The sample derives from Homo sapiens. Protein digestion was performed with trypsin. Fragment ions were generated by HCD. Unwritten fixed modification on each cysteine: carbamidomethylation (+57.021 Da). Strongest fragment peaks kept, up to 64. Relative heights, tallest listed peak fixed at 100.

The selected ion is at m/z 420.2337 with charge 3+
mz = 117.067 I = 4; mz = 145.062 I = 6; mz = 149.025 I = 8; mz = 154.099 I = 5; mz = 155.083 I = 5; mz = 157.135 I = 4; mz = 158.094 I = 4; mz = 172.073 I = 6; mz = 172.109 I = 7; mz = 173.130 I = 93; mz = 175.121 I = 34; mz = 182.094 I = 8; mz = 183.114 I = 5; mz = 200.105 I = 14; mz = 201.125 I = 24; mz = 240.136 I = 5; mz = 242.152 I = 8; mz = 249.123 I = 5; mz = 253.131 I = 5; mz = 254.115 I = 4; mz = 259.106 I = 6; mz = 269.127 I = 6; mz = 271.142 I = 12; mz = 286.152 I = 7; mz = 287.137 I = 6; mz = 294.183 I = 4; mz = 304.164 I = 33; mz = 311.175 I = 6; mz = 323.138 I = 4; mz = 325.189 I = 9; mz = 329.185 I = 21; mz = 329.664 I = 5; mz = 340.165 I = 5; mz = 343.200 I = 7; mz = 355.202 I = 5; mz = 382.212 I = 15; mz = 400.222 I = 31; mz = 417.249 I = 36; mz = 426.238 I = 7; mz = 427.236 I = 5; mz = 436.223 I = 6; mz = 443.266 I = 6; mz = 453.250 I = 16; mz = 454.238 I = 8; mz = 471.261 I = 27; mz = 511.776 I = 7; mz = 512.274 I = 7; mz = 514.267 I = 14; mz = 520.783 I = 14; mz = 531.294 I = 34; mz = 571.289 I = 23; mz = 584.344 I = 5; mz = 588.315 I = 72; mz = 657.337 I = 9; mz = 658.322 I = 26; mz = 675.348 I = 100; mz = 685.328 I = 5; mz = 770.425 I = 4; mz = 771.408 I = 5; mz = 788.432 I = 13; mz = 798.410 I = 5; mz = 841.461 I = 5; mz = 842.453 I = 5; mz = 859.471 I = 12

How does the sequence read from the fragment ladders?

Precursor: m/z 420.2337; charge: 3+; neutral mass: 1257.679 Da.

The y-ion series, read from the C-terminus, with a start of 19.018 (water plus a proton):
y1 175.121: +156.103 = R
y2 304.164: +129.043 = E
y3 417.249: +113.085 = L/I
y4 531.294: +114.045 = N
y5 588.315: +57.021 = G
y6 675.348: +87.033 = S
y7 788.432: +113.084 = L/I
y8 859.471: +71.039 = A
Subtracting the last y ion from MH+: 399.22 = an unread stretch

b series from the N-terminal end, starting value H+ (1.007):
b2 201.125: +200.118 = tentatively L/I + S, or T + V, order unknown
b3 329.185: +128.060 = Q
b4 400.222: +71.037 = A
b5 471.261: +71.039 = A
b6 584.344: +113.083 = L/I

Together the steps give {200.118}QAALSGNLER, with each open stretch written as its mass. I and L are not distinguished.

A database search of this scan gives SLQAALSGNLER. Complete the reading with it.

SL weighs 200.116, for the gap of 200.118.
Total: 1257.668 Da calculated, 1257.679 Da from the precursor.

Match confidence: high, 99%
Ion assignments:
175.121  y_1 +R
304.164  y_2 +E
417.249  y_3 +L
531.294  y_4 +N
588.315  y_5 +G
675.348  y_6 +S
788.432  y_7 +L
859.471  y_8 +A
201.125  b_2 +SL
329.185  b_3 +Q
400.222  b_4 +A
471.261  b_5 +A
584.344  b_6 +L
158.094  y_1-NH3
286.152  y_2-H2O
287.137  y_2-NH3
514.267  y_4-NH3
571.289  y_5-NH3
657.337  y_6-H2O
658.322  y_6-NH3
329.664  y_6-NH3^2
770.425  y_7-H2O
771.408  y_7-NH3
841.461  y_8-H2O
520.783  y_10-H2O^2
183.114  b_2-H2O
311.175  b_3-H2O
382.212  b_4-H2O
453.250  b_5-H2O
454.238  b_5-NH3
173.130  a_2
443.266  a_5
117.067  int. SG-CO
145.062  int. SG
172.073  int. GN
172.109  int. QA-CO
200.105  int. QA
242.152  int. LQ
259.106  int. SGN
271.142  int. QAA
343.200  int. AALS